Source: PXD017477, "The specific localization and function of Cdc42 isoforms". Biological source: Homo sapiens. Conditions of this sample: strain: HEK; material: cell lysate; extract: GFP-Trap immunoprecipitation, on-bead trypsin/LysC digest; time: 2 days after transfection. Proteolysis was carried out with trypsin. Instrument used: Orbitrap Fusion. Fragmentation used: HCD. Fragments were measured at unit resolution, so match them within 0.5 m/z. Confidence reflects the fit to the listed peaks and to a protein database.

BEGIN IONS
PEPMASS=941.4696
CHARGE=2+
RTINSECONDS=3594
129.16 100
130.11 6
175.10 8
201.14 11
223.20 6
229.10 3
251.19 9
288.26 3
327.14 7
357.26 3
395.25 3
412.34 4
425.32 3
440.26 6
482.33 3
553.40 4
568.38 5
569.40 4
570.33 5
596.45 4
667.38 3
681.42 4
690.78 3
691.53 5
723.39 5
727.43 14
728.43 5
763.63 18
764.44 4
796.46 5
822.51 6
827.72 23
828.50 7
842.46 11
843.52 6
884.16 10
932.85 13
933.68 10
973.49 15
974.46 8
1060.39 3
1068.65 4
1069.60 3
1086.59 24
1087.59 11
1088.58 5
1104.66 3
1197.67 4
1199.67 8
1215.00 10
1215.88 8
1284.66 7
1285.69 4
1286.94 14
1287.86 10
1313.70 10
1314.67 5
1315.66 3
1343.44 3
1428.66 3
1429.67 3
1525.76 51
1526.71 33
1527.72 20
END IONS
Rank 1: DIKPDNILMDMNGHIR
Estimated probability: 99%
Competing matches: none found
Elemental formula: C79H132N24O25S2 | Backbone bonds with an ion: 15 of 15 | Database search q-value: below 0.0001 | Measured neutral mass: 1880.925 Da
Fragment ions:
1525.76 y13
1526.71 y13 isotope
1086.59 y9
827.72 y14++
763.63 y13++
973.49 y8
727.43 y6
932.85 p-H2O++
1087.59 y9 isotope
201.14 a2
842.46 y7
884.16 y15++
1313.70 y11
1199.67 y10
974.46 y8 isotope
175.10 y1
843.52 y7 isotope
1314.67 y11 isotope
796.46 b7
728.43 y6 isotope
1068.65 y9-H2O
596.45 y5
482.33 y4
1428.66 y12
357.26 b3
1429.67 y12 isotope
425.32 y3
229.10 b2
288.26 y2